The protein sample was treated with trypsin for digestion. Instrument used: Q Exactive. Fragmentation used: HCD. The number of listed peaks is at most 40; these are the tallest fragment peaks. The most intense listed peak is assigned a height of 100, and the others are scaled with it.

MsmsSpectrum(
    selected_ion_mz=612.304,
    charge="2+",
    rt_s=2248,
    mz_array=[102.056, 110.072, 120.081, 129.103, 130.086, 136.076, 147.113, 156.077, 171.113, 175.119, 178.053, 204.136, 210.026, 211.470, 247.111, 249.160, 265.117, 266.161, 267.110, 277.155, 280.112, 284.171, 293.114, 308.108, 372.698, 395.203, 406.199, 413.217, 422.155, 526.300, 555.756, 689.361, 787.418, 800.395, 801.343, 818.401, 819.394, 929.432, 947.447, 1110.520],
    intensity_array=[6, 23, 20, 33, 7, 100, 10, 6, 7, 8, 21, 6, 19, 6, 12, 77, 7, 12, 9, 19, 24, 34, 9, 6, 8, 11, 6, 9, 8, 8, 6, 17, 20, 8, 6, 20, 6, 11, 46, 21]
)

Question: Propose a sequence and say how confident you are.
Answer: LYEEYLEHK
Est. probability: 0.99
Next best: none

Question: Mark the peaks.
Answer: 102.056 is E immonium; 110.072 is H immonium; 129.103 is y1-H2O; 130.086 is y1-NH3; 136.076 is Y immonium; 147.113 is y1; 249.160 is a2; 265.117 is int YE-CO; 266.161 is y2-H2O; 267.110 is int EH; 277.155 is b2; 284.171 is y2; 293.114 is int YE; 395.203 is y3-H2O; 406.199 is b3; 413.217 is y3; 422.155 is int YEE; 526.300 is y4; 555.756 is y8^2; 689.361 is y5; 800.395 is y6-H2O; 818.401 is y6; 929.432 is y7-H2O; 947.447 is y7; 1110.520 is y8

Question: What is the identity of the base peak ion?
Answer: The peak at m/z 136.076 is assigned to Y immonium, which represents the immonium ion of tyrosine.